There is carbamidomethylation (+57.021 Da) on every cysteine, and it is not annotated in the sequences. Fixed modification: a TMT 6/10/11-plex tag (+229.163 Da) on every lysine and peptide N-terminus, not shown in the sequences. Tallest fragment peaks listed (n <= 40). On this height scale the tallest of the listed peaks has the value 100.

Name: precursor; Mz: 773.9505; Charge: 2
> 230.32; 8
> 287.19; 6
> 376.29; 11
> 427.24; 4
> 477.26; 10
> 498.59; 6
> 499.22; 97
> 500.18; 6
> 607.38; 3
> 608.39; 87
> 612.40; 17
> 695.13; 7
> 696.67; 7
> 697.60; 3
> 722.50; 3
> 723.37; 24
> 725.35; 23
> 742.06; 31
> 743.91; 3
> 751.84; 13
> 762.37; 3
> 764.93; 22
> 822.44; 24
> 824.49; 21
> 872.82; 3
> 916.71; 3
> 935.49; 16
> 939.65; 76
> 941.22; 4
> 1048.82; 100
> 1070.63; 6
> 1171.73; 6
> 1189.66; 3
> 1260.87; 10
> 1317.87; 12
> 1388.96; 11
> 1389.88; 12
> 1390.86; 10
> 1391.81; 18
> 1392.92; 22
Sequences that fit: {"GPN[Deamidated]LLVDMTK": 0.98}
Chemical formula: C63[13C]8H121N13[15N]2O20S | Calculated monoisotopic mass: 1545.8842 Da | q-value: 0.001 | Order not shown by the fragments: P2-N3
Matched peaks: 376.29 [y1 +K], 477.26 [y2 +T], 608.39 [y3 +M], 723.37 [y4 +D], 822.44 [y5 +V], 935.49 [y6 +L], 1048.82 [y7 +L], 1260.87 [y9 +PN[Deamidated]], 287.19 [b1 +G], 499.22 [b3 +PN[Deamidated]], 612.40 [b4 +L], 725.35 [b5 +L], 824.49 [b6 +V], 939.65 [b7 +D], 1070.63 [b8 +M], 1171.73 [b9 +T], 764.93 [prec-H2O^2], 500.18 [b3+i]

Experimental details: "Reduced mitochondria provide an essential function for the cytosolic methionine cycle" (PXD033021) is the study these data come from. The sample under study is from Paratrimastix pyriformis. Conditions of this sample: material: cells; tmt channels: differential centrifugation subcellular fractions (LOPIT). Enzymatic digestion was performed using trypsin. Measured on Orbitrap Fusion (CID). Low-resolution MS/MS; allow 0.5 m/z on fragment masses.